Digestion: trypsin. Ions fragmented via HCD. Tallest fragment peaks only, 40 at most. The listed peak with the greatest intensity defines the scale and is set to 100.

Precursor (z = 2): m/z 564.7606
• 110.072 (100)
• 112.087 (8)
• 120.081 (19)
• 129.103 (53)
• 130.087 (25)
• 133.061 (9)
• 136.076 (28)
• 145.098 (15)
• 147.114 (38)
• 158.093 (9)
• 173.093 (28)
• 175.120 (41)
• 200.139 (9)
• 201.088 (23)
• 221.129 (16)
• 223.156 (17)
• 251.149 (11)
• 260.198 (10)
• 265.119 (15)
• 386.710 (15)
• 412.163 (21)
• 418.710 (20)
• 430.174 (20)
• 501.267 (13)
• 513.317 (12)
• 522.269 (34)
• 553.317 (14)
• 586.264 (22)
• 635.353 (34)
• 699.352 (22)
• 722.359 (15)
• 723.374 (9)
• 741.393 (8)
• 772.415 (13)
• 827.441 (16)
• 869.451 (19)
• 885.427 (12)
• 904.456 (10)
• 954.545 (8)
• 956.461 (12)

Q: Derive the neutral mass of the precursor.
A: 1127.507 Da [(m/z − 1.00728) × 2].

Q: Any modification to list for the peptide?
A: Yes. Modification entry: oxidation on M6.

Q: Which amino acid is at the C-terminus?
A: R = arginine.

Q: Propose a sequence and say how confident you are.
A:
  EYHIYM[+15.9949]TR (prob. 99%)

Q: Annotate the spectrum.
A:
110.072	Imm-H
112.087	Imm-R-NH3
136.076	Imm-Y
158.093	y(1)-NH3
175.120	y(1)
265.119	a(2)
386.710	y(6)-CH4SO^2+
412.163	b(3)-H2O
418.710	y(6)^2+
430.174	b(3)
522.269	y(4)-CH4SO
586.264	y(4)
635.353	y(5)-CH4SO
699.352	y(5)
772.415	y(6)-CH4SO

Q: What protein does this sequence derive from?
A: Aspartate aminotransferase (CFC21_090879, A0A9R1MSF1), residues 398 to 405 (not unique: other genes encoding it, 2).

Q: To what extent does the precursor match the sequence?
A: Referenced to the computed m/z of 564.7608, the error is -0.3 ppm.

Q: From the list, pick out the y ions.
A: y1, y4, y5 and y6.

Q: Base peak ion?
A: m/z 110.072, ion Imm-H, the immonium ion of histidine.